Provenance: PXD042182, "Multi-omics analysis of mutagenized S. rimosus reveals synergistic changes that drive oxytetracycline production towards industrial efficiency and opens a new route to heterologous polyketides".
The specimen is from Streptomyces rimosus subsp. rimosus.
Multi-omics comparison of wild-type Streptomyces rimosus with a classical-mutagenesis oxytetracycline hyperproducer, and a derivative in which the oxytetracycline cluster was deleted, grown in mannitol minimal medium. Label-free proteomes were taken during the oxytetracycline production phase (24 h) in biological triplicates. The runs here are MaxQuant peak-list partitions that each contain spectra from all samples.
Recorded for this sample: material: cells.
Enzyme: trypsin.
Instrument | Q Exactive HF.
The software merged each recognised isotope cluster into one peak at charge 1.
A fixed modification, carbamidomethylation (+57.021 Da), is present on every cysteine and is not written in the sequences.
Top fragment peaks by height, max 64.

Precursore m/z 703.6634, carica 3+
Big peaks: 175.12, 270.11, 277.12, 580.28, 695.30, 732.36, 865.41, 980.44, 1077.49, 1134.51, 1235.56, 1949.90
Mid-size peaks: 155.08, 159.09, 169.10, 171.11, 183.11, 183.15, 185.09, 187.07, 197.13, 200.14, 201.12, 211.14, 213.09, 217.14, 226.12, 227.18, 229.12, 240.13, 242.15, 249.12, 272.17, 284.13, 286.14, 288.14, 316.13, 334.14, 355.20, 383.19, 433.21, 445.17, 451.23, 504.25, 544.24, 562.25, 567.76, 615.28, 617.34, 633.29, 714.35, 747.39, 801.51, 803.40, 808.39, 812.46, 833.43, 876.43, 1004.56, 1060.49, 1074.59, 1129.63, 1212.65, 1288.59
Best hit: EGFEVAVAATGPDGLDEFER - 99%
Theoretical neutral mass: 2107.9698 Da | Explained intensity: 75% | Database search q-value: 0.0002 | Protein match: Sensory transduction protein RegX3 (regX1, A0ABY3Z1A2) | Measured neutral mass: 2107.968 Da | Stretches of unproven order: E1-G2, E4-V5, F18-E19
Marked peaks:
155.08,internal-GP
171.11,internal-VA
175.12,y1
185.09,internal-PD-CO
187.07,b2
201.12,internal-EV-CO
213.09,internal-PD
226.12,y3 2+
229.12,internal-EV
242.15,internal-AVA
249.12,internal-FE-CO
270.11,internal-GPD
277.12,internal-FE
316.13,b3-H2O
334.14,b3
383.19,internal-PDGL
433.21,y7 2+
445.17,b4-H2O
451.23,y3
544.24,b5-H2O
562.25,b5
567.76,y10 2+
580.28,y4
615.28,b6-H2O
633.29,b6
695.30,y5
714.35,b7-H2O
732.36,b7
803.40,b8
808.39,y6
865.41,y7
980.44,y8
1077.49,y9
1134.51,y10
1235.56,y11
1288.59,y12-H2O